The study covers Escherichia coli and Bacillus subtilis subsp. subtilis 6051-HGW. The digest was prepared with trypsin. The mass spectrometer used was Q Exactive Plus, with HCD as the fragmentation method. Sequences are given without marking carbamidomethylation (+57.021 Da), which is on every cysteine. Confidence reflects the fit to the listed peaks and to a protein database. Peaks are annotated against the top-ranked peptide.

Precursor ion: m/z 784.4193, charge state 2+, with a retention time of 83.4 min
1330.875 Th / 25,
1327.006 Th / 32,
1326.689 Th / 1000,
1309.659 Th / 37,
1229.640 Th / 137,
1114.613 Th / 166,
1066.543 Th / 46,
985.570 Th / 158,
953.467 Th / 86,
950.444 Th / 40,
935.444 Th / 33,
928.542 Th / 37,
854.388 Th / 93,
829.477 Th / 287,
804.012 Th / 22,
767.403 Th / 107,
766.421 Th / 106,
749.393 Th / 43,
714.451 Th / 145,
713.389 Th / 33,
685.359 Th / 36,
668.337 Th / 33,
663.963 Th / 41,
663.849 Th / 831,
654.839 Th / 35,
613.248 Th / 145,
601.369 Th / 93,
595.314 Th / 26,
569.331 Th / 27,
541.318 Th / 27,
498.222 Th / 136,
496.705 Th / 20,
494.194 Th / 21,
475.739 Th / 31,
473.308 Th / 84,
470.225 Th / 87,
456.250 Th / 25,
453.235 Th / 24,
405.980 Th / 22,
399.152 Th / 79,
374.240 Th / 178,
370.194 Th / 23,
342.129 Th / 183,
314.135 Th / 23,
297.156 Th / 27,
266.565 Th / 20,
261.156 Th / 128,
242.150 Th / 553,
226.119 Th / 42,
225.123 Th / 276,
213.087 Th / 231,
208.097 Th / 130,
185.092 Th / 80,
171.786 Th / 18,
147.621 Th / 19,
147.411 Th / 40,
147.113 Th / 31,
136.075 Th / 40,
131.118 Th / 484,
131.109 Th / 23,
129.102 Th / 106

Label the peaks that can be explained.
147.11 (y(1) +K), 261.16 (y(2) +N), 374.24 (y(3) +L), 473.31 (y(4) +V), 601.37 (y(5) +Q), 714.45 (y(6) +I), 829.48 (y(7) +D), 928.54 (y(8) +V), 985.57 (y(9) +G), 1114.61 (y(10) +E), 1229.64 (y(11) +D), 1326.69 (y(12) +P), 663.85 (y(12)(2+)), 242.15 (b(2) +LQ), 854.39 (b(8)), 129.10 (y(1)-18), 1309.66 (y(12)-17), 654.84 (y(12)-18(2+)), 225.12 (b(2)-17), 950.44 (b(9)-17), 185.09 (int(PD-28)), 213.09 (int(PD)), 226.12 (int(QP)), 342.13 (int(PDE)), 399.15 (int(PDEG)), 498.22 (int(PDEGV)), 613.25 (int(PDEGVD))

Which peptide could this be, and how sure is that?
LQPDEGVDIQVLNK
Assignment confidence: confident
Other possibilities: n/a